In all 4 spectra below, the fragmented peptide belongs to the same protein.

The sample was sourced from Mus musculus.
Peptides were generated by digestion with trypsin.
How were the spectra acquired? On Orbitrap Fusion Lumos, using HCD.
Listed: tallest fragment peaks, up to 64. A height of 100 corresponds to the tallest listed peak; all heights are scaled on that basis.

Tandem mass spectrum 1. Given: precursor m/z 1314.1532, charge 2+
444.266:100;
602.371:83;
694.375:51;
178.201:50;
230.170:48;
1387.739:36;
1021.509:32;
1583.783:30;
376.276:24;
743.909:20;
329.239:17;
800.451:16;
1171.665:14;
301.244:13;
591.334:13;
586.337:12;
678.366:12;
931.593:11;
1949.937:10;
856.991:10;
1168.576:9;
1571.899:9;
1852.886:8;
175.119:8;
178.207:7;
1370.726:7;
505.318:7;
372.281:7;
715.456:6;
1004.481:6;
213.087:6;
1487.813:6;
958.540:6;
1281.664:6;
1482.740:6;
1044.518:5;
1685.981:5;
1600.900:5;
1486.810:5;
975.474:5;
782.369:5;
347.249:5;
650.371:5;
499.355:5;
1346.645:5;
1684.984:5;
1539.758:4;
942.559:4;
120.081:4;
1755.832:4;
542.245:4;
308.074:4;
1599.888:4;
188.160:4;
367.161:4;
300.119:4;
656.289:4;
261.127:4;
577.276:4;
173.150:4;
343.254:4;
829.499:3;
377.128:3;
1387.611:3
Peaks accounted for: y1 +R at 175.12 | y8 at 1021.51 | y9 +F at 1168.58 | y10 +L at 1281.66 | y12 +SN at 1482.74 | y13 +T at 1583.78 | y15 +GD at 1755.83 | y16 +P at 1852.89 | y17 +P at 1949.94 | y17(2+) at 975.47 | b1 +(tmt)-V at 329.24 | b2 +N(deam) at 444.27 | b3 +F at 591.33 | b4 +S at 678.37 | b8 at 1044.52 | b11 +TSN at 1346.65 | y8-NH3 at 1004.48 | a1 at 301.24 | a4 at 650.37 | internal PPGD at 367.16 | immonium F at 120.08 | whole tag at 230.17
Proposed sequence: (tmt)-VN(deam)FSPPGDTSNLFPGTWYLER
ID confidence: 0.99
Alternative assignments: none found

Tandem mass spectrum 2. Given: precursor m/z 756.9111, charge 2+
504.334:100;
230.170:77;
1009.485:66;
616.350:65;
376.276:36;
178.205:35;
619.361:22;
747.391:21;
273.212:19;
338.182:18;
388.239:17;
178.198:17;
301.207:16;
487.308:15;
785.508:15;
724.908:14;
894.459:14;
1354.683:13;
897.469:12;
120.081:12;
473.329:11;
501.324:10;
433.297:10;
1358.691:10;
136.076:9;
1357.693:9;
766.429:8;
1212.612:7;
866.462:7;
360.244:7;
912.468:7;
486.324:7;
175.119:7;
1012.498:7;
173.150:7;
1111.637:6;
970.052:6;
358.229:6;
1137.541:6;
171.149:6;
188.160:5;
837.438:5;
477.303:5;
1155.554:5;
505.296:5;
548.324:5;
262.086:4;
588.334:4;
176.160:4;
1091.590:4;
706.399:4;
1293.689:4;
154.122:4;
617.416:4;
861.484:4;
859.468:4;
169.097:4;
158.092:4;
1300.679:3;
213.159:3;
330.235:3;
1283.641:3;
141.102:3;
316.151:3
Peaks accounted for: y1 +K(tmt) at 376.28 | y2 +Q at 504.33 | y3 +N(deam) at 619.36 | y4 +F at 766.43 | y5 +M at 897.47 | y6 +D at 1012.50 | y8 +SL at 1212.61 | b1 +(tmt)-A at 301.21 | b2 +S at 388.24 | b3 +L at 501.32 | b4 +D at 616.35 | b5 +M at 747.39 | b6 +F at 894.46 | b7 +N(deam) at 1009.49 | b8 +Q at 1137.54 | y2-H2O at 486.32 | y2-NH3 at 487.31 | a1 at 273.21 | a2 at 360.24 | a3 at 473.33 | a6 at 866.46 | internal SLD at 316.15 | immonium F at 120.08 | whole tag at 230.17
Proposed sequence: (tmt)-ASLDMFN(deam)QK(tmt)
ID confidence: 0.99
Alternative assignments: none found

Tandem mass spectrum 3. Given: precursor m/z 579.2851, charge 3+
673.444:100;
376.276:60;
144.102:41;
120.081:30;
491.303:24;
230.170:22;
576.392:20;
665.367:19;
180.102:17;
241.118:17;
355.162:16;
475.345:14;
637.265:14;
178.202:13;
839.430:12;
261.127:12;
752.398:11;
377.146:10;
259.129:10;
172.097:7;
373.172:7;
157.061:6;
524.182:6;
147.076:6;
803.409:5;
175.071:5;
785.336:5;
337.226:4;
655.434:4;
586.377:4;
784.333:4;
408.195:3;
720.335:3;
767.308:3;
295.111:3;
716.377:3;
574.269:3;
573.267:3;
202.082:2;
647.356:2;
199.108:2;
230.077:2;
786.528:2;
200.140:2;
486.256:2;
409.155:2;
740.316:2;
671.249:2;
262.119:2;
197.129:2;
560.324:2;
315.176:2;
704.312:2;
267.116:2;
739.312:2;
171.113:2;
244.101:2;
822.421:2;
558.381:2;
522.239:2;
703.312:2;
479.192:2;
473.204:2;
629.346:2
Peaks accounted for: y1 +K(tmt) at 376.28 | y2 +D at 491.30 | y4 +SS at 665.37 | y5 +S at 752.40 | y6 +S at 839.43 | b2 +LM(ox) at 261.13 | b3 +F at 408.20 | b4 +N at 522.24 | b5 +D at 637.27 | b6 +F at 784.33 | y3-H2O at 560.32 | y4-H2O at 647.36 | b2-CH4SO at 197.13 | b5-CH4SO at 573.27 | b6-CH4SO at 720.34 | b6-NH3 at 767.31 | internal FND at 377.15 | internal M(ox)FN at 409.16 | internal M(ox)FND at 524.18 | immonium F at 120.08 | whole tag at 230.17
Proposed sequence: LM(ox)FNDFLSSSSDK(tmt)
ID confidence: 0.99
Alternative assignments: none found

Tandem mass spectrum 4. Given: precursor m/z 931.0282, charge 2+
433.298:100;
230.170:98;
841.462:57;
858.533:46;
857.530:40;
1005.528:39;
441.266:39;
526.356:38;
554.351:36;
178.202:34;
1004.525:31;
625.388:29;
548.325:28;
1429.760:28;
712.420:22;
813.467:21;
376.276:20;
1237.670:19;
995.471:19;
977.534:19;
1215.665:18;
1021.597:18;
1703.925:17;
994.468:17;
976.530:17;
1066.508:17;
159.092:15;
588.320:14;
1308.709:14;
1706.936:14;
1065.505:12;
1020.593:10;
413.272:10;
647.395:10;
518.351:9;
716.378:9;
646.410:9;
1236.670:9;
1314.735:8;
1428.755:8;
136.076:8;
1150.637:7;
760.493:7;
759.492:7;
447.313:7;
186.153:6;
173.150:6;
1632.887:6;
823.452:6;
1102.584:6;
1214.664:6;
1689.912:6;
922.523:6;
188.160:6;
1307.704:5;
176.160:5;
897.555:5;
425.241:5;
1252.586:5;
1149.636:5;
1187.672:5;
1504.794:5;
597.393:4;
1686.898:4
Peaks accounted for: y1 +K(tmt) at 376.28 | y2 +G at 433.30 | y3 +D at 548.33 | y4 +V at 647.40 | y6 +PL at 857.53 | y7 +Y at 1020.59 | y8 +E at 1149.64 | y9 +S at 1236.67 | y10 +A at 1307.70 | b2 +(tmt)-PN at 441.27 | b3 +L at 554.35 | b4 +A at 625.39 | b5 +S at 712.42 | b6 +E at 841.46 | b7 +Y at 1004.53 | b9 +PL at 1214.66 | b11 +VD at 1428.76 | b6-H2O at 823.45 | a2 at 413.27 | a3 at 526.36 | a4 at 597.39 | a6 at 813.47 | a7 at 976.53 | parent-NH3(2+) at 922.52 | internal PLVD at 425.24 | immonium Y at 136.08 | whole tag at 230.17 | a7 M+1 at 977.53
Proposed sequence: (tmt)-PNLASEYPLVDGK(tmt)
ID confidence: 0.99
Alternative assignments: none found

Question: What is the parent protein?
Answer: Hydroxymethylglutaryl-CoA synthase, mitochondrial (Hmgcs2, P54869).

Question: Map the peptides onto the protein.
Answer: PNLASEYPLVDGK (244-256), LMFNDFLSSSSDK (315-327), ASLDMFNQK (359-367), VNFSPPGDTSNLFPGTWYLER (474-494).

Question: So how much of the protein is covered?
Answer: Covered residues: 56/508 (11%).